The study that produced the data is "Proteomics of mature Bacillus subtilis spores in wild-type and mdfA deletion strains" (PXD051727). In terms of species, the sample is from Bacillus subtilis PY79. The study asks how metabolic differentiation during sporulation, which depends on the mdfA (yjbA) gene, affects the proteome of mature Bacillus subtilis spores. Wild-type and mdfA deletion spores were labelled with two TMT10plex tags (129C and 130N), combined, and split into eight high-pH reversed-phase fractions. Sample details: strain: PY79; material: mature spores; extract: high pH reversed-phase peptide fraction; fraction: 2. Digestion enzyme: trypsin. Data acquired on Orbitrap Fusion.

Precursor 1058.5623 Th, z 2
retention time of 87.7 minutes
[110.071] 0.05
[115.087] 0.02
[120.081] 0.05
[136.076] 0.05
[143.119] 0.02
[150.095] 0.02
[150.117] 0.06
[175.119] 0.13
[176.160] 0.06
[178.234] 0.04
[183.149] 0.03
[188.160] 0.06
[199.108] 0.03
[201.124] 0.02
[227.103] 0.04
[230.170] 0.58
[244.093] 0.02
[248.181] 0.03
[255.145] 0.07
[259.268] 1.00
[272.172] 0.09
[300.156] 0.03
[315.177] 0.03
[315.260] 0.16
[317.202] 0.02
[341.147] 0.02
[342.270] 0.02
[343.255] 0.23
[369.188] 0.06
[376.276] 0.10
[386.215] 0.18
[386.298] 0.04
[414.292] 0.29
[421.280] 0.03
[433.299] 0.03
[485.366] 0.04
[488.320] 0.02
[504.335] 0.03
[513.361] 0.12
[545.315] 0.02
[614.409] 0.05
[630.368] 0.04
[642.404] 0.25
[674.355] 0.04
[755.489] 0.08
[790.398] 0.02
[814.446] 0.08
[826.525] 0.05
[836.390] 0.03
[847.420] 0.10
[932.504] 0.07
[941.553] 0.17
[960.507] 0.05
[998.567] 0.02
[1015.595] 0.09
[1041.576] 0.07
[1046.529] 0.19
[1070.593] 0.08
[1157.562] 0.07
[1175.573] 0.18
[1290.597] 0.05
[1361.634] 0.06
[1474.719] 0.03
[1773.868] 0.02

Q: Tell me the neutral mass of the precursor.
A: It comes to 2115.110 Da, via (m/z − 1.00728) × 2.

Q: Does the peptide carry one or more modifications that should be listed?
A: Yes, it is modified: a TMT 6/10/11-plex tag on the N-terminus.

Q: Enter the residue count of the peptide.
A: The peptide has 17 residues.

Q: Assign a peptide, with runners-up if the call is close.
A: [+229.1629]-IAVELADEPIFTSDNPR [almost certain, 99%]

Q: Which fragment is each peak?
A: 175.119 [y1] | 272.172 [y2] | 386.215 [y3] | 836.390 [y7] | 1046.529 [y9] | 1175.573 [y10] | 1290.597 [y11] | 1361.634 [y12] | 1474.719 [y13] | 1773.868 [y16] | 343.255 [b1] | 414.292 [b2] | 513.361 [b3] | 642.404 [b4] | 755.489 [b5] | 826.525 [b6] | 941.553 [b7] | 1070.593 [b8] | 255.145 [y2-NH3] | 369.188 [y3-NH3] | 1157.562 [y10-H2O] | 315.260 [a1] | 386.298 [a2] | 485.366 [a3] | 614.409 [a4] | 199.108 [EP-CO internal] | 227.103 [EP internal] | 300.156 [AVE internal] | 120.081 [Imm-F] | 230.170 [whole tag]